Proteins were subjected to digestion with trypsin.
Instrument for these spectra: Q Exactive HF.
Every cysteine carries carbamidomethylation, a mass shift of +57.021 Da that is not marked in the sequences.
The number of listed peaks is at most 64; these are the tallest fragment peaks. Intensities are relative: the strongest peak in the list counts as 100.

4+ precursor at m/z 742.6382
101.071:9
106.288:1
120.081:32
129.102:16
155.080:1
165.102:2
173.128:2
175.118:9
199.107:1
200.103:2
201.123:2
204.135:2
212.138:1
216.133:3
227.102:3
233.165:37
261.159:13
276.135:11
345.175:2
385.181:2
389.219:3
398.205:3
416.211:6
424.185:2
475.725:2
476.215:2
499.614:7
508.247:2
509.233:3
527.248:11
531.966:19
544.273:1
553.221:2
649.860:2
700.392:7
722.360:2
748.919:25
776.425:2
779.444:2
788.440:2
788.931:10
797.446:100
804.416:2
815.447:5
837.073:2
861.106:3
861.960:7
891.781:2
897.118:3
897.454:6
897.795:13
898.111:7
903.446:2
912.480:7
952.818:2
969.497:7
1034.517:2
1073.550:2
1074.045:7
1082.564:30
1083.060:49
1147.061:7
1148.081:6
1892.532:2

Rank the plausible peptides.
IFQASKEPENTEPPTVIRDNINWLR
Probability: 99%

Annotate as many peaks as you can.
y(1) at 175.118 | y(6) at 815.447 | y(10)^2 at 649.860 | y(11)^2 at 700.392 | y(12)^2 at 748.919 | y(12)^3 at 499.614 | y(13)^2 at 797.446 | y(13)^3 at 531.966 | y(14)^2 at 861.960 | y(15)^2 at 912.480 | y(16)^2 at 969.497 | y(18)^2 at 1082.564 | y(19)^2 at 1147.061 | b(2) at 261.159 | b(3) at 389.219 | b(7) at 804.416 | y(13)-H2O^2 at 788.440 | y(13)-NH3^2 at 788.931 | y(18)-H2O^2 at 1073.550 | y(18)-NH3^2 at 1074.045 | a(2) at 233.165 | a(7) at 776.425 | TV-CO internal at 173.128 | PT internal at 199.107 | QA internal at 200.103 | TV internal at 201.123 | SK internal at 216.133 | EP internal at 227.102 | FQ internal at 276.135 | SKE internal at 345.175 | ASKE internal at 416.211 | imm(Q) at 101.071 | imm(F) at 120.081 | y(18)^2+i at 1083.060

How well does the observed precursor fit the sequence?
m/z (calc) = 742.6385; error = -0.4 ppm.

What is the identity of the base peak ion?
The signal at m/z 797.446 is annotated y(13)^2: the last 13 residues (PPTVIRDNINWLR), charge 2+.